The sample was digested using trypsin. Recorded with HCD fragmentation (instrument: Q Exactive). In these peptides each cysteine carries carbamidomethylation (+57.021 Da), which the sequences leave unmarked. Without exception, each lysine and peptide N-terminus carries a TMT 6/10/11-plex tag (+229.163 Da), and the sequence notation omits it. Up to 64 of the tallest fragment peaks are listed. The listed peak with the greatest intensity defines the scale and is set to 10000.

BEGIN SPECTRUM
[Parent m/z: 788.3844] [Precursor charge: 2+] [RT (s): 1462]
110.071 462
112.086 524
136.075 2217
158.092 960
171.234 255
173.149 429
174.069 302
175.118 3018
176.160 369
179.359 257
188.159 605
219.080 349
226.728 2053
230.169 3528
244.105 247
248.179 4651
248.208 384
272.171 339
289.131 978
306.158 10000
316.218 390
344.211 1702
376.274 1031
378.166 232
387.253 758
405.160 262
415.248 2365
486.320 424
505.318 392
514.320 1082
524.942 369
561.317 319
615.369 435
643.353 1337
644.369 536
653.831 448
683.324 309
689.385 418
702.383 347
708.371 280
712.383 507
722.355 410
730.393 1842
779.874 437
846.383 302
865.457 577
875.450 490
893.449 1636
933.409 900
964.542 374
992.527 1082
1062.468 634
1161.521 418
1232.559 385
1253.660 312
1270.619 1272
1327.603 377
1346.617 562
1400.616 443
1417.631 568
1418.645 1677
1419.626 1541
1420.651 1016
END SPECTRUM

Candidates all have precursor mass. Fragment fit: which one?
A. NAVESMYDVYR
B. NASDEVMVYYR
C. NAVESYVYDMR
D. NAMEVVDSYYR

Candidate C.

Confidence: near certain, 99%
Identified fragments:
306.158,y2
230.169,tag ion
175.118,y1
415.248,b2
136.075,Imm-Y
730.393,b5
344.211,b1
893.449,b6
643.353,b4
1270.619,b9
514.320,b3
992.527,b7
289.131,y2-NH3
158.092,y1-NH3
933.409,y7
387.253,a2
1062.468,y8
865.457,a6
112.086,Imm-R-NH3
712.383,b5-H2O
875.450,b6-H2O
779.874,precursor-NH3²⁺
615.369,a4
486.320,a3
1161.521,y9
316.218,a1
1232.559,y10
683.324,y5
846.383,y6
378.166,internal-VYD